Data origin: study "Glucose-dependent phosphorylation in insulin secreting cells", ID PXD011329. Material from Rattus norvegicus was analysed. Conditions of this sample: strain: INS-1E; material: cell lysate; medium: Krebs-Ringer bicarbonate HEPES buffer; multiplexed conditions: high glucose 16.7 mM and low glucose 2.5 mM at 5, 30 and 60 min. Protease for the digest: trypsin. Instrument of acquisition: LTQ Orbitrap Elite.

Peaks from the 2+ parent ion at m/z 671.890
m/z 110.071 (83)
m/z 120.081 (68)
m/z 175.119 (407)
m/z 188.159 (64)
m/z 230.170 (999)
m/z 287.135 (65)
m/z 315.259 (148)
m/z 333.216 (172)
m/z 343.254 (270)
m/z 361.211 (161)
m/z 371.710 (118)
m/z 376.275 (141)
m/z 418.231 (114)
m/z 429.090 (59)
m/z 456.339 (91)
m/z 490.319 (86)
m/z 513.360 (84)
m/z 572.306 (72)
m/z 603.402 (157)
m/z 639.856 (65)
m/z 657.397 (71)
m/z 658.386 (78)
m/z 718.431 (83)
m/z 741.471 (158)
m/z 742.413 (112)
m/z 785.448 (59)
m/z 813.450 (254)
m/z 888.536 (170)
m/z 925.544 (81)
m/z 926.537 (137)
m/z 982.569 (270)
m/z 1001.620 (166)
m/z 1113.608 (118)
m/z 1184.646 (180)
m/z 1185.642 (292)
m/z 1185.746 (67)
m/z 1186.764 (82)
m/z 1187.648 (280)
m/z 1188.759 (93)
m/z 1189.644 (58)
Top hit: (+229.16)-MGPGIGAILER
How sure: confident, 99%
Formula: C56[13C]4H104N15[15N]O16S
Bond coverage: 8 of 10
Observed mass: 1341.765 Da
Residues whose order the peaks leave open: P3-G4, L9-E10
Annotation: {"y1": 175.119, "cleaved tag": 230.170, "y2-NH3": 287.135, "a1": 333.216, "b1": 361.211, "b2": 418.231, "b4": 572.306, "y6": 658.386, "b6": 742.413, "b7": 813.450, "y9": 925.544, "b8": 926.537, "y10": 982.569}